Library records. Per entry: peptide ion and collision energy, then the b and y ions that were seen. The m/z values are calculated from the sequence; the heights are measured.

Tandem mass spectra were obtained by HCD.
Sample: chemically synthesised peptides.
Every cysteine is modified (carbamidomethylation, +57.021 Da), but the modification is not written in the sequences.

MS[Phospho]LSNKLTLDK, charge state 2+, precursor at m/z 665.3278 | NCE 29
147.113, 68 "y1"; 262.140, 73 "y2"; 299.046, 4 "b2"; 375.224, 33 "y3"; 416.250, 4 "y7²⁺"; 459.766, 23 "y8²⁺";
476.271, 48 "y4"; 516.308, 30 "y9²⁺"; 589.356, 37 "y5"; 599.808, 10 "y10²⁺"; 717.451, 20 "y6"; 831.493, 27 "y7";
918.525, 100 "y8"; 1031.609, 11 "y9"

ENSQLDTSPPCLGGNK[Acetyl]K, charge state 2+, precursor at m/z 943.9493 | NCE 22
147.113, 2 "y1"; 459.183, 2 "b4"; 545.304, 13 "y5"; 572.267, 9 "b5"; 658.388, 2 "y6"; 687.294, 5 "b6";
778.891, 4 "y14²⁺"; 788.342, 5 "b7"; 822.406, 12 "y15²⁺"; 875.374, 23 "b8"; 915.472, 6 "y8"; 1012.524, 100 "y9";
1099.556, 27 "y10"; 1200.604, 10 "y11"; 1315.631, 21 "y12"; 1342.594, 5 "b12"; 1428.715, 7 "y13"

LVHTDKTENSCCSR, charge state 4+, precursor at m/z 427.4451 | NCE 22
175.119, 4 "y1"; 211.594, 6 "y3²⁺"; 213.160, 3 "b2"; 262.151, 34 "y2"; 291.610, 9 "y4²⁺"; 335.126, 10 "y5²⁺";
346.845, 1 "b9³⁺"; 350.219, 4 "b3"; 375.856, 12 "b10³⁺"; 422.182, 100 "y3"; 429.200, 2 "b11³⁺"; 462.743, 3 "b8²⁺";
498.874, 7 "y12³⁺"; 519.764, 13 "b9²⁺"; 531.896, 12 "y13³⁺"; 563.280, 37 "b10²⁺"; 566.293, 1 "b5"; 582.212, 19 "y4";
643.296, 9 "b11²⁺"; 669.244, 3 "y5"; 679.277, 1 "y11²⁺"

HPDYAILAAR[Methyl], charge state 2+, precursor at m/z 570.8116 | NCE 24
189.135, 4 "y1"; 235.119, 60 "b2"; 331.209, 4 "y3"; 350.146, 3 "b3"; 444.293, 9 "y4"; 502.282, 100 "y9²⁺";
513.209, 2 "b4"; 557.377, 8 "y5"; 628.414, 8 "y6"; 791.477, 23 "y7"; 906.504, 62 "y8"; 952.489, 2 "b9";
1003.557, 52 "y9"

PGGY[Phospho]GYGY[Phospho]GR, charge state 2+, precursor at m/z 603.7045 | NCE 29
155.081, 19 "b2"; 175.119, 13 "y1"; 212.103, 19 "b3"; 232.140, 13 "y2"; 455.133, 31 "b4"; 475.170, 6 "y3";
512.154, 12 "b5"; 526.667, 15 "y8²⁺"; 532.192, 63 "y4"; 555.178, 24 "y9²⁺"; 675.217, 18 "b6"; 695.255, 24 "y5";
732.239, 6 "b7"; 752.276, 62 "y6"; 995.306, 16 "y7"; 1052.328, 52 "y8"; 1109.349, 100 "y9"

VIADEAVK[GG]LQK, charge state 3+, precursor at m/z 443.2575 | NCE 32
147.113, 28 "y1"; 213.160, 32 "b2"; 275.171, 19 "y2"; 284.197, 3 "b3"; 365.235, 6 "y5²⁺"; 388.255, 42 "y3";
399.224, 5 "b4"; 400.753, 3 "y6²⁺"; 522.788, 3 "y8²⁺"; 528.266, 7 "b5"; 558.306, 6 "y9²⁺"; 599.304, 8 "b6";
630.393, 100 "y4"; 729.462, 53 "y5"; 800.499, 49 "y6"; 929.541, 25 "y7"; 1044.568, 24 "y8"; 1115.605, 11 "y9"

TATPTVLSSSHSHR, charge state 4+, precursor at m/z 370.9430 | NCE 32
173.092, 35 "b2"; 175.119, 55 "y1"; 200.109, 1 "y3²⁺"; 268.638, 43 "y4²⁺"; 274.140, 33 "b3"; 312.178, 12 "y2";
355.670, 44 "y6²⁺"; 399.186, 100 "y7²⁺"; 436.218, 19 "b13³⁺"; 455.728, 42 "y8²⁺"; 472.240, 11 "b5"; 505.262, 3 "y9²⁺";
536.269, 40 "y4"; 555.786, 1 "y10²⁺"; 571.309, 5 "b6"; 623.301, 35 "y5"; 710.333, 35 "y6"; 797.365, 43 "y7";
910.449, 7 "y8"; 1009.517, 1 "y9"

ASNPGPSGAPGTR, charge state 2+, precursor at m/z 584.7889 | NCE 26
273.119, 5 "b3"; 370.172, 1 "b4"; 371.696, 5 "y8²⁺"; 400.206, 2 "y9²⁺"; 427.194, 4 "b5"; 430.241, 8 "y4";
448.733, 100 "y10²⁺"; 501.278, 1 "y5"; 505.754, 18 "y11²⁺"; 558.299, 3 "y6"; 739.337, 2 "b9"; 742.384, 17 "y8";
799.406, 7 "y9"; 896.458, 22 "y10"

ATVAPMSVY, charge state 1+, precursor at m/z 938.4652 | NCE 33
173.092, 13 "b2"; 182.081, 16 "y1"; 272.160, 33 "b3"; 281.150, 6 "y2"; 343.198, 28 "b4"; 368.182, 8 "y3";
440.250, 18 "b5"; 571.291, 8 "b6"; 596.275, 100 "y5"; 658.323, 9 "b7"; 667.312, 14 "y6"

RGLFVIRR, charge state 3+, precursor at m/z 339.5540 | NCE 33
175.119, 100 "y1"; 214.130, 10 "b2"; 222.656, 3 "y3²⁺"; 272.190, 4 "y4²⁺"; 327.214, 59 "b3"; 331.220, 5 "y2";
345.724, 8 "y5²⁺"; 421.772, 4 "b7²⁺"; 430.777, 51 "y7²⁺"; 444.304, 10 "y3"; 474.282, 58 "b4"; 543.373, 6 "y4";
573.351, 15 "b5"; 686.435, 7 "b6"; 690.441, 3 "y5"

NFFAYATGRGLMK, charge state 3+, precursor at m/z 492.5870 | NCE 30
147.113, 32 "y1"; 262.119, 18 "b2"; 278.153, 13 "y2"; 381.718, 7 "y7²⁺"; 409.187, 11 "b3"; 417.237, 23 "y8²⁺";
448.259, 2 "y4"; 498.768, 69 "y9²⁺"; 534.287, 100 "y10²⁺"; 607.821, 89 "y11²⁺"; 661.381, 13 "y6"; 681.355, 8 "y12²⁺";
762.429, 31 "y7"; 833.466, 45 "y8"; 996.530, 26 "y9"; 1067.567, 8 "y10"

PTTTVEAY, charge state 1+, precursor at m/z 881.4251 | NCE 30
182.081, 11 "y1"; 199.108, 34 "b2"; 253.118, 8 "y2"; 300.155, 39 "b3"; 382.161, 8 "y3"; 401.203, 100 "b4";
500.271, 37 "b5"; 629.314, 37 "b6"; 700.351, 23 "b7"